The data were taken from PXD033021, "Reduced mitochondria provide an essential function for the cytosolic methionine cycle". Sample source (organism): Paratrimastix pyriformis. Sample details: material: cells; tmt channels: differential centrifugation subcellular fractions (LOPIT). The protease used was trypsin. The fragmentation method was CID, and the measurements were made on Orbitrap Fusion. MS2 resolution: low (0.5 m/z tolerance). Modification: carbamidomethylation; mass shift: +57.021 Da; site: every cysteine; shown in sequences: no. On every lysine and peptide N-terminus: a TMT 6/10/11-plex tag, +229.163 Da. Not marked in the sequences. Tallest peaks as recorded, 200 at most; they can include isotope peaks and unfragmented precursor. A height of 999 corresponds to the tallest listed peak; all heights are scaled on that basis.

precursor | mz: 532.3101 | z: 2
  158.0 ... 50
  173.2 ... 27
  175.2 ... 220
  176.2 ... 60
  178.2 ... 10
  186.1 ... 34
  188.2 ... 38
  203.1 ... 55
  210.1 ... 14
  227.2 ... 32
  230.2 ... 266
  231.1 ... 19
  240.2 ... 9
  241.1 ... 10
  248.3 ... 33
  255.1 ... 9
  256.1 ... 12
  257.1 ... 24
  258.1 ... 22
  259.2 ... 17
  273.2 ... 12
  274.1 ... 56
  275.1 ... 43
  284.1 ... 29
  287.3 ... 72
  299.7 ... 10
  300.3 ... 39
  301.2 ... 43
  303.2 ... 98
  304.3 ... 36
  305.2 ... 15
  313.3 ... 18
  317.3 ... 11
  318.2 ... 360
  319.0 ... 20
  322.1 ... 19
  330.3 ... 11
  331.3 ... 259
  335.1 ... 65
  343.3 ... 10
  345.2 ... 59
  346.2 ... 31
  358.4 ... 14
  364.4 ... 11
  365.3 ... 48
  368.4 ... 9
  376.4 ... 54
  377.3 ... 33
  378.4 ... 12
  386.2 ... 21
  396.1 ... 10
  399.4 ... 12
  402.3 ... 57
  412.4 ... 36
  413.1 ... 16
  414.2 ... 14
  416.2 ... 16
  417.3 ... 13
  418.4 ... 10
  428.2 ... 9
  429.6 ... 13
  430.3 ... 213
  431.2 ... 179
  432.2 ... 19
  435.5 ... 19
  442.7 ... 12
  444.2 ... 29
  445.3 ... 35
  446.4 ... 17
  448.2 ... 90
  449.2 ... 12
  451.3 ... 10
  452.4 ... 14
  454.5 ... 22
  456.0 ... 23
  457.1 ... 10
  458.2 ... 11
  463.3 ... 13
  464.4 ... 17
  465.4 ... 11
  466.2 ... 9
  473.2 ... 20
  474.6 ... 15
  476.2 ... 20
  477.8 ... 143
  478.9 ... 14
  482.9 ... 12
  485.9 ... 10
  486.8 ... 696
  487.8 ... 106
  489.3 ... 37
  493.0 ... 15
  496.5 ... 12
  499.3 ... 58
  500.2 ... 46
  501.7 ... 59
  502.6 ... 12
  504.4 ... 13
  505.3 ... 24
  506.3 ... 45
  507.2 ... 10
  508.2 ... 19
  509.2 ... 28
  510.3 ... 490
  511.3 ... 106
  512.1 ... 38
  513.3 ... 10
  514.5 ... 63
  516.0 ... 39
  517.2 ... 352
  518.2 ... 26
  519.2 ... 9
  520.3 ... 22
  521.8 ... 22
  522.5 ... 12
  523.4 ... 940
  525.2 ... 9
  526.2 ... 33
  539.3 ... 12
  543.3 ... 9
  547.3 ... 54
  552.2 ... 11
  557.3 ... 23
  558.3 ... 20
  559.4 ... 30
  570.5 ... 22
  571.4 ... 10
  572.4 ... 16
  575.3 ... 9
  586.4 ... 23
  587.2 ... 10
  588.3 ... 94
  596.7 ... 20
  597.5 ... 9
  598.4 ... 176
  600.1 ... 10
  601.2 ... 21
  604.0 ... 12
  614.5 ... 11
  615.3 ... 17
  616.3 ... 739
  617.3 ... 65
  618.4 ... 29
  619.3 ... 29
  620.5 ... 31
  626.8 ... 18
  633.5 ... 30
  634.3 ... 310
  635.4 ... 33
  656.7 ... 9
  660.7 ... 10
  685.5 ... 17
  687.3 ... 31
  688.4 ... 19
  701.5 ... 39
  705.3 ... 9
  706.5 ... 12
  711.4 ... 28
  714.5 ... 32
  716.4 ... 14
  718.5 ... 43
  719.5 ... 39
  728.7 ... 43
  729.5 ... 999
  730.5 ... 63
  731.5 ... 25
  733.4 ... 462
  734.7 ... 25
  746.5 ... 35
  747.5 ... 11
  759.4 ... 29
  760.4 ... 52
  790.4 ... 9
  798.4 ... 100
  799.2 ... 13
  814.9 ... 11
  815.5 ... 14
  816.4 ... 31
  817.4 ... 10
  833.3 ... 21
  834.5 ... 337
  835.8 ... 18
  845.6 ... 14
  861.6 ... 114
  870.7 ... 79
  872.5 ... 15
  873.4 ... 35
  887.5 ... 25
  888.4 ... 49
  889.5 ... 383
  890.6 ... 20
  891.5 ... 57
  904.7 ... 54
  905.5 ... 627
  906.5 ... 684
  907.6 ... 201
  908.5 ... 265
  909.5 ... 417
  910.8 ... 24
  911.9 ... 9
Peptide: TVSVLCR (prob. 99%)
Mods: only the fixed ones
Molecular formula: C42[13C]4H83N12[15N]O13S
Calculated monoisotopic mass: 1062.6059 Da
Error: -0.2 ppm
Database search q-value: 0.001
Source protein: Transmembrane protein (PAPYR_4198, A0ABQ8UMV9)
Position in protein: 319-325
Precursor neutral mass: 1062.606 Da
Ions assigned:
175.2	y1+
303.2	a1+
318.2	y5++ or y2-NH3+
331.3	b1+
335.1	y2+
402.3	a2+
430.3	b2+
448.2	y3+
449.2	y3+ isotope
489.3	a3+
499.3	b3-H2O+
517.2	b3+
518.2	b3+ isotope
523.4	parent-H2O++
547.3	y4+
598.4	b4-H2O+
616.3	b4+
634.3	y5+
635.4	y5+ isotope
729.5	b5+
730.5	b5+ isotope
733.4	y6+
889.5	b6+
890.6	b6+ isotope